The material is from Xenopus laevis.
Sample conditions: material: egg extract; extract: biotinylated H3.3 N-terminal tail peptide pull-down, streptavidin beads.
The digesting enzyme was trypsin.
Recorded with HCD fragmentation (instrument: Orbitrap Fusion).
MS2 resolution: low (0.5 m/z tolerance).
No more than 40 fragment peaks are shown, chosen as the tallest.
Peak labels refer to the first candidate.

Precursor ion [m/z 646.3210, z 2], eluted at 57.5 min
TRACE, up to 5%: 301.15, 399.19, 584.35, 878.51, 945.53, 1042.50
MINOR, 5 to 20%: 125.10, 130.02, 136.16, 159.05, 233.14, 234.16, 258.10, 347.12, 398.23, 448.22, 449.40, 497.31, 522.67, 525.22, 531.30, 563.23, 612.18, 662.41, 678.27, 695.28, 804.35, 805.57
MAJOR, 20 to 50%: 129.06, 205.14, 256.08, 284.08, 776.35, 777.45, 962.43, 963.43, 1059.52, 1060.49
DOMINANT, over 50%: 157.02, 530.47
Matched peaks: y1-H2O at 129.06; imm(W) at 159.05; a2 at 205.14; b2 at 233.14; y2 at 234.16; y3 at 347.12; y4 at 448.22; y9++ at 530.47; y5 at 563.23; b5-H2O at 612.18; y6 at 662.41; y7 at 776.35; y7 isotope at 777.45; y8 at 962.43; y9-NH3 at 1042.50; y9 at 1059.52
Match: TMPWNVDTLSK
ID confidence: 99%
Theoretical neutral mass: 1290.6278 Da
Matched intensity: 55%